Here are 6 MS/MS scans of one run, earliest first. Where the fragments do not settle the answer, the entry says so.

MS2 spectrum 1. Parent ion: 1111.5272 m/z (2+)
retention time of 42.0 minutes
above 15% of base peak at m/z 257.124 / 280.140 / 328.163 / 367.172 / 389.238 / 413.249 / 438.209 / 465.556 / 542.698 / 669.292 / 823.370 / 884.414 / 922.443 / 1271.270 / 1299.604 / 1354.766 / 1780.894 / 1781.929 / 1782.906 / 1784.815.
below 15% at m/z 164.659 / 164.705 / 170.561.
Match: AAHSAAQDAVFTDVDADFIEK isolated at M+1
Conf.: 90%
Modifications: none; Calculated monoisotopic mass: 2220.0335 Da; Matched intensity: 31%; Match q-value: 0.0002; Source protein: Ethanolamine ammonia-lyase small subunit (eutC, E6MIA0); Location: 101-121; Observed mass: 2221.040 Da (M+1 peak)
Ion assignments:
y3 +IEK 389.24
y11 1299.60
b3 +AAH 280.14
b4 +S 367.17
b5 +A 438.21
b9 823.37
b10 +V 922.44

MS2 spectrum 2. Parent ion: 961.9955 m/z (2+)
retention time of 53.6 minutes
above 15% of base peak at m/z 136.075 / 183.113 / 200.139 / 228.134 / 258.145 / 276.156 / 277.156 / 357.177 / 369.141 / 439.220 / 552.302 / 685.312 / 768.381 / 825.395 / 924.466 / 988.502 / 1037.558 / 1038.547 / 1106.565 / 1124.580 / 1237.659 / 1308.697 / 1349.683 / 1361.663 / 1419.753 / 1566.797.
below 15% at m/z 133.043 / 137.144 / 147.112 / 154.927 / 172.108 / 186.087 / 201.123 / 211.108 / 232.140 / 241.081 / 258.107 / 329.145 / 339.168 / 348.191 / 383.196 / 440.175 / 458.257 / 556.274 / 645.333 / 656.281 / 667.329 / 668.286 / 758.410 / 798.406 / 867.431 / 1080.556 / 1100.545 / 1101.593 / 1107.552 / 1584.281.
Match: NLEEQAISLVGTDIYEK isolated at M+1
Conf.: 99%
Modifications: none; Calculated monoisotopic mass: 1920.9680 Da; Matched intensity: 76%; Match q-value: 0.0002; Observed mass: 1921.976 Da (M+1 peak)
Ion assignments:
y1 +K 147.11
y2 +E 276.16
y3 +Y 439.22
y4 +I 552.30
y5 +D 667.33
y6 +T 768.38
y7 +G 825.40
y8 +V 924.47
y9 +L 1037.56
y10 +S 1124.58
y11 +I 1237.66
y12 +A 1308.70
b2 +NL 228.13
b3 +E 357.18
b6 +EQA 685.31
b7 +I 798.41
y2-H2O 258.15
y10-H2O 1106.57
y10-NH3 1107.55
y13-NH3 1419.75
b2-NH3 211.11
b3-H2O 339.17
b6-NH3 668.29
b8-H2O 867.43
b10-NH3 1080.56
a2 200.14
int. IS-H2O 183.11
int. IS 201.12
int. EQ 258.11
int. IY 277.16
int. EQA 329.15
imm(Y) 136.08

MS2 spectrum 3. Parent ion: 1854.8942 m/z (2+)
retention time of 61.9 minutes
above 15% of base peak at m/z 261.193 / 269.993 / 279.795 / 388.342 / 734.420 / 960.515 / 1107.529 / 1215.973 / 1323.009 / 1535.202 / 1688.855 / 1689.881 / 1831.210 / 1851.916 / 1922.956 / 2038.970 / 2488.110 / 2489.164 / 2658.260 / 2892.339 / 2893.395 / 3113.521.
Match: AMSDALNIPHGIGTYGADAYPAEQGFVPEAVFLER isolated at M+2
Conf.: 50%
Not ruled out: AMSDALNIPHGIGTYGADAYPAEQ(+0.98)GFVPEAVFLER isolated at M+1 5%
The 1 Da shift has two readings: isotope or deamidation.
Observed mass: 3707.774 Da (M+2 peak)
Ion assignments (top candidate):
y6 734.42
y8 +PE 960.52
y15 1688.86
y16 +Y 1851.92
y17 +A 1922.96
b11 1107.53

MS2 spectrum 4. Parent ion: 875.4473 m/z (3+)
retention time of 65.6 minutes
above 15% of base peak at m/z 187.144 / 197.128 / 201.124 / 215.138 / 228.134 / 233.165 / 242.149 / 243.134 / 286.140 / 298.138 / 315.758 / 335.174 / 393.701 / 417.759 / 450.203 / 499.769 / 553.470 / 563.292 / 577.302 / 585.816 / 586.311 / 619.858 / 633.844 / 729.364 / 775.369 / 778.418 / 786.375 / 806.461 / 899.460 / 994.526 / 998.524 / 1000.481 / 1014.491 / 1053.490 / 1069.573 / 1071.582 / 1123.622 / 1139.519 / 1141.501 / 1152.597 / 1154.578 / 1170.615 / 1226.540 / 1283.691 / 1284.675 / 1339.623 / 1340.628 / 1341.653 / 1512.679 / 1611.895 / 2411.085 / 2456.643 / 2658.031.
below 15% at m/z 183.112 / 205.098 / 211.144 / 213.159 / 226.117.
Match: GRVNETELVATIISSC(+57.02)DTLIDGMK isolated at M+2
Conf.: 90%
Modifications: carbamidomethylation on C16; Calculated monoisotopic mass: 2621.3041 Da; Matched intensity: 57%; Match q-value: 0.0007; Source protein: Amidophosphoribosyltransferase (HMP0721_1044, E6MGB1); Location: 123-146; Observed mass: 2623.320 Da (M+2 peak)
Ion assignments:
y3 +GMK 335.17
y4 +D 450.20
y5 +I 563.29
y10 1139.52
y11 +S 1226.54
y12 +I 1339.62
b7 786.38
b8 +L 899.46
b9 +V 998.52
b9++ 499.77
b10 +A 1069.57
b11 +T 1170.62
b11++ 585.82
b12 +I 1283.69
b11-H2O 1152.60
b11-NH3++ 577.30
b12-NH3++ 633.84
int. IS-H2O 183.11
int. TI-CO 187.14
int. TI-H2O 197.13
int. IS 201.12
int. LV 213.16
int. TI 215.14
int. EL 243.13
int. IDG 286.14
y12 13C 1340.63

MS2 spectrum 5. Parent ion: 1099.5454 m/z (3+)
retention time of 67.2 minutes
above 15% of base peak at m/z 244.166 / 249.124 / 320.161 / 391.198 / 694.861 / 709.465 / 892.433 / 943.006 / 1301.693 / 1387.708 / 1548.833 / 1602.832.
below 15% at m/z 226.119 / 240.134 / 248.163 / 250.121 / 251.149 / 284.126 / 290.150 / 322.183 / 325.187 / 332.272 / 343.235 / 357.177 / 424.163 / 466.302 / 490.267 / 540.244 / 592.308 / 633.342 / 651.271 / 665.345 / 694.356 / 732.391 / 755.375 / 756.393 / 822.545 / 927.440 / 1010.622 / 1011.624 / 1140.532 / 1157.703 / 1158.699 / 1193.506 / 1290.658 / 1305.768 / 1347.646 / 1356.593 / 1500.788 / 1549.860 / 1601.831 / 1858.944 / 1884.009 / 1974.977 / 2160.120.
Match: TFAAVLENYQN(+0.98)ADGSITIPDALVHYMGGVTK
Conf.: 40%
Not ruled out: TFAAVLEN(+0.98)YQNADGSITIPDALVHYMGGVTK 35%; TFAAVLENYQ(+0.98)NADGSITIPDALVHYMGGVTK 10%
Source protein: Serine--tRNA ligase (serS, E6MHS3); Location: 391-421; Observed mass: 3295.614 Da
Ion assignments (top candidate):
y2 +TK 248.16
y6 592.31
y7 +Y 755.38
y8 +H 892.43
y12 1290.66
y13 +P 1387.71
y13++ 694.36
y14 +I 1500.79
y15 +T 1601.83
y25++ 1347.65
b2 +TF 249.12
b3 +A 320.16
b4 +A 391.20
b5 +V 490.27
b7 +LE 732.39
int. PDA 284.13
int. FAA 290.15
int. LEN 357.18
y13++ 13C 694.86
y15 13C 1602.83

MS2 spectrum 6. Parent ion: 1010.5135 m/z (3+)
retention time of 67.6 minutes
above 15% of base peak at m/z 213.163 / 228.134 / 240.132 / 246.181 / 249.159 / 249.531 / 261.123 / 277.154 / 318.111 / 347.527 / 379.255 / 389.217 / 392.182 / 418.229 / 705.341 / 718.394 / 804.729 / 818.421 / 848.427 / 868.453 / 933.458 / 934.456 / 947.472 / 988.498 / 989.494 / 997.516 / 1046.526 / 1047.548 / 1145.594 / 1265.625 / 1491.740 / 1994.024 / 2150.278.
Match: YIDMAAEAGIPYKLNTMVLDLTADGDVK isolated at M+2
Conf.: 55%
Not ruled out: YIDMAAEAGIPYKLN(+0.98)TMVLDLTADGDVK isolated at M+1 30%
The 1 Da shift has two readings: isotope or deamidation.
Source protein: Pyridine nucleotide-disulfide oxidoreductase (HMP0721_2297, E6MJW2); Location: 67-94; Observed mass: 3028.519 Da (M+2 peak)
Ion assignments (top candidate):
y2 +VK 246.18
y4 +GD 418.23
y7 +TAD 705.34
y8 +L 818.42
y9 +D 933.46
y10 +L 1046.53
y11 +V 1145.59
y14 +NTM 1491.74
b2 +YI 277.15
b3 +D 392.18
y18-NH3++ 988.50
a2 249.16
int. LN 228.13
int. PY 261.12
int. DMA 318.11
int. PYK 389.22
y9 13C 934.46

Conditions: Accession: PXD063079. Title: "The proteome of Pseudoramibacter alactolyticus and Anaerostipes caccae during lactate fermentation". The study's record names Anaerostipes caccae and Pseudoramibacter alactolyticus. Digestion protease: trypsin. Fragmentation was carried out by HCD, with Q Exactive as the instrument.